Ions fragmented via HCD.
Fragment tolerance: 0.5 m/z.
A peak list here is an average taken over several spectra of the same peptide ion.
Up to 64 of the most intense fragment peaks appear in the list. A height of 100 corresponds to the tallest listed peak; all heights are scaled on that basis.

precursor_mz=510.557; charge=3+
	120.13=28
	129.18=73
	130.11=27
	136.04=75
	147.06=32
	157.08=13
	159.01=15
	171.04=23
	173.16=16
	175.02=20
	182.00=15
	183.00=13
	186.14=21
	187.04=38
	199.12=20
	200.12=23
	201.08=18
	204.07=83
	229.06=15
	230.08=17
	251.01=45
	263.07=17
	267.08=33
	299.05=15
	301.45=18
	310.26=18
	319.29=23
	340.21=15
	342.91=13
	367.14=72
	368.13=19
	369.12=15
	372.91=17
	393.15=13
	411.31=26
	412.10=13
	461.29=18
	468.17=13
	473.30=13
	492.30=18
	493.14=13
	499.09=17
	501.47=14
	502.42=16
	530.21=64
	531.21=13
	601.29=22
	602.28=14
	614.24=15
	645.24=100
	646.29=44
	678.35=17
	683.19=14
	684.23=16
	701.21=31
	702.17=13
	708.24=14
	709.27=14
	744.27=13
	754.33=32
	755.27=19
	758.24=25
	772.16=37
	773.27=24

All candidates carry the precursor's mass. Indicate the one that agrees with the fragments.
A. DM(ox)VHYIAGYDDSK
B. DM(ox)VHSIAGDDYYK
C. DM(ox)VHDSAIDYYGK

C = DM(ox)VHDSAIDYYGK. Matched b and y fragment ions: 8 for A, 6 for B and 12 for C.

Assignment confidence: high
Assignments:
y5: 645.24
y2: 204.07
imm(Y): 136.04
y3: 367.14
y4: 530.21
y5 M+1: 646.29
y2-17: 187.04
b7: 772.16
y1: 147.06
b6: 701.21
y6: 758.24
b7 M+1: 773.27
y3 M+1: 368.13
b2: 263.07
b4: 499.09
b5: 614.24
b6-18 or b12-18^2+: 683.19
y12^2+: 708.24
b6 M+1: 702.17
y4 M+1: 531.21